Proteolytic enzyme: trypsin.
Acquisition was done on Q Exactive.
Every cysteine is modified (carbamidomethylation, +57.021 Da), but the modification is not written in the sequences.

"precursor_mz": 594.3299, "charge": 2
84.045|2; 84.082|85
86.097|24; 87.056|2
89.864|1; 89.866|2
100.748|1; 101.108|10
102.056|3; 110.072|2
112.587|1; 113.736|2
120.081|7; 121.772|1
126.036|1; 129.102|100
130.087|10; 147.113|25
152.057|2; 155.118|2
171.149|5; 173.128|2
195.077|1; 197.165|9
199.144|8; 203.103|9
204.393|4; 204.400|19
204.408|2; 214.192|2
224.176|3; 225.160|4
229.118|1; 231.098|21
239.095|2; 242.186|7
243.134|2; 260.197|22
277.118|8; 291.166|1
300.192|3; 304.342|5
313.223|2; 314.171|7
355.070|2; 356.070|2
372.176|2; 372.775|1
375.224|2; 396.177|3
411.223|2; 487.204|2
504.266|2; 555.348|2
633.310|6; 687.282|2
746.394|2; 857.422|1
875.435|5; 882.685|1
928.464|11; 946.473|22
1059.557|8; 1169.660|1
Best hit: KLAELEEDLK
Probability: 99%
Chemical formula: C52H90N12O19
Theoretical neutral mass: 1186.6445 Da
Mass error: +0.6 ppm
Intensity explained: 73%
Backbone bonds with an ion: 9 of 9
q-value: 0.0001
Residues whose order the peaks leave open: none
Annotated peaks: 84.045 [immonium E-H2O], 84.082 [immonium K-NH3], 86.097 [immonium L/I], 101.108 [a1], 102.056 [immonium E], 129.102 [y1-H2O], 130.087 [y1-NH3], 147.113 [y1], 214.192 [a2], 224.176 [b2-H2O], 225.160 [b2-NH3], 242.186 [b2], 260.197 [y2], 313.223 [b3], 314.171 [LAE internal], 372.176 [ELE internal], 375.224 [y3], 487.204 [LEED internal], 504.266 [y4], 555.348 [b5], 633.310 [y5], 746.394 [y6], 857.422 [y7-H2O], 875.435 [y7], 928.464 [b8], 946.473 [y8], 1059.557 [y9]